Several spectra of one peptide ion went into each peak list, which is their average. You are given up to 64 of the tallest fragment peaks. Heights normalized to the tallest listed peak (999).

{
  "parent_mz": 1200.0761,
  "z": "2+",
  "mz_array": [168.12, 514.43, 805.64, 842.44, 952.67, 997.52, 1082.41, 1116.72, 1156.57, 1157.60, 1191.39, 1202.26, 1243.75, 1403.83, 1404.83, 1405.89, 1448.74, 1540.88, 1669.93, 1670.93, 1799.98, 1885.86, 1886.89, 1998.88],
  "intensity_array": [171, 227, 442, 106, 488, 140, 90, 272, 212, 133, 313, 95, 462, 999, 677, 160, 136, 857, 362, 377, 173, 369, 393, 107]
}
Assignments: y6 (805.64) | y7 +F (952.67) | y9 +QY (1243.75) | y10 +C(cam) (1403.83) | y11 +H (1540.88) | y12 +E (1669.93) | y14 +SE (1885.86) | b5 (514.43) | b10 (1156.57) | b16 (1998.88) | b8-NH3 (842.44) | parent-H2O++ (1191.39) | b10 M+1 (1157.60) | y10 M+1 (1404.83) | y12 M+1 (1670.93) | y14 M+1 (1886.89)
Shortlist:
* SNQALSEEHC(cam)QYFLYQILR (confidence 0.90)
Monoisotopic mass: 2398.1376 Da; Stretches of unproven order: S1-L5, S6-E7, Q11-Y12, L14-Q16, I17-R19

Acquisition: Sample: Zea mays. MS2 fragmentation method: HCD. Fragment masses are of low resolution, good to about 0.5 m/z.